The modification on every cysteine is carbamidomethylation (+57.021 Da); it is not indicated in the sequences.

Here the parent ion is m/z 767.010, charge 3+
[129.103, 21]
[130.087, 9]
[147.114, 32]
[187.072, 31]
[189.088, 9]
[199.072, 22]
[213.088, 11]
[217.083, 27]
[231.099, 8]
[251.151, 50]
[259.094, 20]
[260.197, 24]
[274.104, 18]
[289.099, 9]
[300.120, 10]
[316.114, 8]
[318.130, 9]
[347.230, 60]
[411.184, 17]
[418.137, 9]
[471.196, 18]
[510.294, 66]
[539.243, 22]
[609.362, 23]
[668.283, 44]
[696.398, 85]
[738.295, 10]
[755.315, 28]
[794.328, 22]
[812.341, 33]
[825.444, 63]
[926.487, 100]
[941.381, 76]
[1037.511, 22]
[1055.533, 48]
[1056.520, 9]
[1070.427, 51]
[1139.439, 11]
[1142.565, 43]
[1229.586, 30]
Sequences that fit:
- LHCQESGEESSETESVYSLK | secure, 99%
Modifications: only the fixed ones; Molecular formula: C94H147N25O40S; Calculated mass: 2297.9958 Da; Bond coverage: 18 of 19; Order not fixed by the main ion series: L1-H2
Marked peaks: 129.103 [y1-H2O], 130.087 [y1-NH3], 147.114 [y1], 187.072 [internal-GE], 189.088 [internal-ES-CO], 199.072 [internal-ES-H2O], 213.088 [internal-ET-H2O], 217.083 [internal-ES], 231.099 [internal-ET], 251.151 [b2], 259.094 [internal-EE], 260.197 [y2], 274.104 [internal-ESG], 289.099 [internal-CQ], 300.120 [internal-SET-H2O], 316.114 [internal-GEE], 318.130 [internal-SET], 347.230 [y3], 411.184 [b3], 471.196 [b8++], 510.294 [y4], 539.243 [b4], 609.362 [y5], 668.283 [b5], 696.398 [y6], 738.295 [b6-NH3], 755.315 [b6], 794.328 [b7-H2O], 812.341 [b7], 825.444 [y7], 926.487 [y8], 941.381 [b8], 1037.511 [y9-H2O], 1055.533 [y9], 1070.427 [b9], 1139.439 [b10-H2O], 1142.565 [y10], 1229.586 [y11]

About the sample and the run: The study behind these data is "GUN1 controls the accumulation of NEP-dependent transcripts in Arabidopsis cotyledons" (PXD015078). Sample organism: Arabidopsis thaliana. Experimental condition: strain: Col-0; genotype: wild type; material: seedlings (cotyledons); treatment: none (no lincomycin); time: 6 days after sowing; extract: soluble protein fraction. The digestion used trypsin. Which instrument? Q Exactive.